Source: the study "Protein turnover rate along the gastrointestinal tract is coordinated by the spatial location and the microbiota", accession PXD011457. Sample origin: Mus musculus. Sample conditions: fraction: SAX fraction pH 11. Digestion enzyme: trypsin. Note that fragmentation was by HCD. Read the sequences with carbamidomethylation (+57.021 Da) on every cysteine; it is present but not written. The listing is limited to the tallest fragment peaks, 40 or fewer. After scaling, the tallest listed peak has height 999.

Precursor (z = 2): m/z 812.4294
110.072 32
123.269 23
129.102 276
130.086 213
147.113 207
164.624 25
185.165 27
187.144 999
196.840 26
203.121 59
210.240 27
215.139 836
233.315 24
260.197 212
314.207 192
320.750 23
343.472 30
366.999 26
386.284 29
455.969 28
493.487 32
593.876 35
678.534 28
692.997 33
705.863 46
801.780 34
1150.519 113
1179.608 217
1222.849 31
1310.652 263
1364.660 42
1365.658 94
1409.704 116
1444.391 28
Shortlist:
- TIVMGASFRNTGEIK, 90%
Mods: none
Elemental formula: C70H118N20O22S
Calculated mass: 1622.8450 Da
Mass error: -0.5 ppm
Share of listed intensity explained: 78%
Cleavages seen: 5 of 14
From protein: Transaldolase (Taldo1, Q93092)
Taxon: Mus musculus
Stretches of unproven order: T1-I2, G5-E13
Fragment ions: a2 at 187.144; b2 at 215.139; y1-18 at 129.102; y12 at 1310.652; y11 at 1179.608; y1-17 at 130.086; y2 at 260.197; y1 at 147.113; b3 at 314.207; b13 at 1364.660